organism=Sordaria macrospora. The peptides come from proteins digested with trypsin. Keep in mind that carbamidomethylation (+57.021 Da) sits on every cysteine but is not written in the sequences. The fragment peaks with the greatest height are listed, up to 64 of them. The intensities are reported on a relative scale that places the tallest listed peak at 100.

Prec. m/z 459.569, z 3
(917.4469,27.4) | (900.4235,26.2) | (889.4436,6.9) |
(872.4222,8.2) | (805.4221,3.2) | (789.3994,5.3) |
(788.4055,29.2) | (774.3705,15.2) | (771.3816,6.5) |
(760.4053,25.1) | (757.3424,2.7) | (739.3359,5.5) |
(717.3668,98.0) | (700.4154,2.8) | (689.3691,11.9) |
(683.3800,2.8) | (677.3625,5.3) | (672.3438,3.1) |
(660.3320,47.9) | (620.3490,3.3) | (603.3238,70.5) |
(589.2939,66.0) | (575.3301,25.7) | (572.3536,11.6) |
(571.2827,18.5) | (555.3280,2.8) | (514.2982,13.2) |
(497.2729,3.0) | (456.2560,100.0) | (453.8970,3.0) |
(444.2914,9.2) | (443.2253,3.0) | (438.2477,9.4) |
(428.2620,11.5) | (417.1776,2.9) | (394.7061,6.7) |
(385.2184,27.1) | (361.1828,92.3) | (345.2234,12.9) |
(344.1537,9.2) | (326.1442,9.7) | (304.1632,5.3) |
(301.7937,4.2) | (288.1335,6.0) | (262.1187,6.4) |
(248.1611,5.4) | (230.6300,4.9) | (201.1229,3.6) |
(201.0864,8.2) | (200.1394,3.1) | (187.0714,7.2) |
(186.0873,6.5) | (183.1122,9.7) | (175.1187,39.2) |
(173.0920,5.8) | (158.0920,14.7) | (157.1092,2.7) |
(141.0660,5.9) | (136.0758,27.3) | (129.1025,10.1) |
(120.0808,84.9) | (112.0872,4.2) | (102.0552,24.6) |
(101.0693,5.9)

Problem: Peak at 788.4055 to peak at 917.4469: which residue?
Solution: The residue mass of glutamate (E) is 129.0426, which matches the gap of 129.0414.

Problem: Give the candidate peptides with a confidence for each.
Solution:
* RVEAFNAEVGER, 99%

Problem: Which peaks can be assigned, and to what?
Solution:
* 175.1187 = y1
* 304.1632 = y2
* 361.1828 = y3
* 230.6300 = y4++
* 589.2939 = y5
* 660.3320 = y6
* 774.3705 = y7
* 385.2184 = b3
* 456.2560 = b4
* 603.3238 = b5
* 717.3668 = b6
* 788.4055 = b7
* 394.7061 = b7++
* 917.4469 = b8
* 157.1092 = y1-H2O
* 158.0920 = y1-NH3
* 344.1537 = y3-NH3
* 443.2253 = y4-NH3
* 571.2827 = y5-H2O
* 757.3424 = y7-NH3
* 120.0808 = b2-NH3++
* 438.2477 = b4-H2O
* 771.3816 = b7-NH3
* 900.4235 = b8-NH3
* 428.2620 = a4
* 575.3301 = a5
* 689.3691 = a6
* 760.4053 = a7
* 453.8970 = prec-NH3+++
* 173.0920 = int. EA-CO
* 186.0873 = int. NA
* 187.0714 = int. GE
* 201.0864 = int. EA
* 262.1187 = int. FN
* 102.0552 = immonium E
* 112.0872 = immonium R-NH3
Probable second peptide in the scan: KSLNAYQQVVAR, 3+, precursor 459.59. Ions: y3 345.2234, y4 444.2914, b5 514.2982, y5 572.3536, b6 677.3625, b7 805.4221